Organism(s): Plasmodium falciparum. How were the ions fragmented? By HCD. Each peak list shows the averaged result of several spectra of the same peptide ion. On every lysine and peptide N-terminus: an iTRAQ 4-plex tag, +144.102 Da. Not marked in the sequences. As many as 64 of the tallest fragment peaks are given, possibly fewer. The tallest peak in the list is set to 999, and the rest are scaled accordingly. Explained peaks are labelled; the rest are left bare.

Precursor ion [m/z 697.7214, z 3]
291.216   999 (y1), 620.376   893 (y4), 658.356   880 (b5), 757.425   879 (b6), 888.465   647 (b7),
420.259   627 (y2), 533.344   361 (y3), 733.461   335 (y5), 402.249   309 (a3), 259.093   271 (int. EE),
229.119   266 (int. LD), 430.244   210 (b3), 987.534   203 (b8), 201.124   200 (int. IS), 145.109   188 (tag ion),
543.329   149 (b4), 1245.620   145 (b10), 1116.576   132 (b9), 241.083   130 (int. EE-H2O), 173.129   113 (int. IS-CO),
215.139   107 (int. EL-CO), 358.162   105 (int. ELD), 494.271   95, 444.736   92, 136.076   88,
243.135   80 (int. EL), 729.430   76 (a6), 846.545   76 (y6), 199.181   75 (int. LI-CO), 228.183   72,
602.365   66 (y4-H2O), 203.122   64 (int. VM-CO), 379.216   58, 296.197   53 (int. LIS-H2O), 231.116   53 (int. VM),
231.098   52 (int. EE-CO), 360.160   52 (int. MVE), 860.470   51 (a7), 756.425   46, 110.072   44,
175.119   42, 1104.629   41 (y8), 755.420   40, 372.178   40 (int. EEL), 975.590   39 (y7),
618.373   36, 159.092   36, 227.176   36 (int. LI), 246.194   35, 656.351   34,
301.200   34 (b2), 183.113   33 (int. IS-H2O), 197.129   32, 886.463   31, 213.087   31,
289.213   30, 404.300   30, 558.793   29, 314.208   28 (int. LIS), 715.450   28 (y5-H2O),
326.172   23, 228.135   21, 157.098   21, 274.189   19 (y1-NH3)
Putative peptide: VGELDVMVEELISLEK (prob. 99%)
Modifications: only the fixed ones
Intensity explained: 90%
Residues the ladder does not order: V1-G2